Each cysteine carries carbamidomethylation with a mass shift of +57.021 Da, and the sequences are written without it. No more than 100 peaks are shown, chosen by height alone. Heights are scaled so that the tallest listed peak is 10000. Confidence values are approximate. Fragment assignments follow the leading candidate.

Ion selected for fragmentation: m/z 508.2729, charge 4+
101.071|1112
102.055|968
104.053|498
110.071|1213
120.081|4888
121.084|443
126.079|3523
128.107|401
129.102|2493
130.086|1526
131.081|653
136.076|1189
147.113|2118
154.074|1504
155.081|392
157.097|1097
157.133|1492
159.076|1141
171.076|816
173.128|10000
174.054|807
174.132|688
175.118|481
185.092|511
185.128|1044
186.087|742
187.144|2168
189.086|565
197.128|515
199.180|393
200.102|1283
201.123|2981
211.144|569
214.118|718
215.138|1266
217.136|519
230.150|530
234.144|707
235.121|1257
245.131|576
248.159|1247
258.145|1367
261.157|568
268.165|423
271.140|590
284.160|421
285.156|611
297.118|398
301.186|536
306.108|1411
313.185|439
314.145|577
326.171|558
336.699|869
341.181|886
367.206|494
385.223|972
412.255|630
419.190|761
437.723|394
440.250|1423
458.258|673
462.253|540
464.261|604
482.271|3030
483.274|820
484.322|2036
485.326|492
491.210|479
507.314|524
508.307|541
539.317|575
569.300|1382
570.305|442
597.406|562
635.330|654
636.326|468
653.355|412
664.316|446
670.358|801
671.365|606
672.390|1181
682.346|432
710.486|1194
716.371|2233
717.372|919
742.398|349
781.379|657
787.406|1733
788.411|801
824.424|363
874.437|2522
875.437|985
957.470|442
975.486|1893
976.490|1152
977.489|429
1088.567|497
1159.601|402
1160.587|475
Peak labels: 147.11 = y1; 248.16 = y2; 385.22 = y3; 482.27 = y4; 569.30 = y5; 285.16 = y5^2; 716.37 = y6; 787.41 = y7; 874.44 = y8; 437.72 = y8^2; 975.49 = y9; 1088.57 = y10; 1159.60 = y11; 201.12 = b2; 458.26 = b5; 742.40 = b8; 129.10 = y1-H2O; 130.09 = y1-NH3; 230.15 = y2-H2O; 367.21 = y3-H2O; 464.26 = y4-H2O; 957.47 = y9-H2O; 635.33 = y12-H2O^2; 284.16 = b3-H2O; 341.18 = b4-H2O; 440.25 = b5-H2O; 539.32 = b6-H2O; 653.36 = b7-H2O; 173.13 = a2; 131.08 = internal-TG-CO; 157.10 = internal-GV; 157.13 = internal-AL-CO; 159.08 = internal-TG; 171.08 = internal-TS-H2O; 185.09 = internal-SP; 185.13 = internal-AL; 186.09 = internal-NA; 187.14 = internal-LT-CO; 189.09 = internal-TS; 197.13 = internal-LT-H2O; 200.10 = internal-AQ; 214.12 = internal-VN; 215.14 = internal-LT; 258.15 = internal-TGV; 271.14 = internal-AQA; 313.19 = internal-VVN; 314.15 = internal-NAQ; 101.07 = immonium Q; 110.07 = immonium H; 120.08 = immonium F; 121.08 = immonium F isotope; 174.13 = a2 isotope; 483.27 = y4 isotope; 570.31 = y5 isotope; 717.37 = y6 isotope; 788.41 = y7 isotope; 875.44 = y8 isotope; 976.49 = y9 isotope; 977.49 = y9 2nd isotope
Peptide call: SLTGVVNAQALTSAFSPHTK selected as M+1 (90%)
Modifications: none; Calculated mass: 2028.0640 Da; Cleavages seen: 14 of 19; Protein match: D-3-phosphoglycerate dehydrogenase (PHGDH, O43175); Residues: 311-330; Protein's organism: Homo sapiens; Residues whose order the peaks leave open: S1-L2, T3-V5, V6-A8

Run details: The biological material was derived from Homo sapiens. Peptides were produced with trypsin as the protease. Fragmentation = HCD.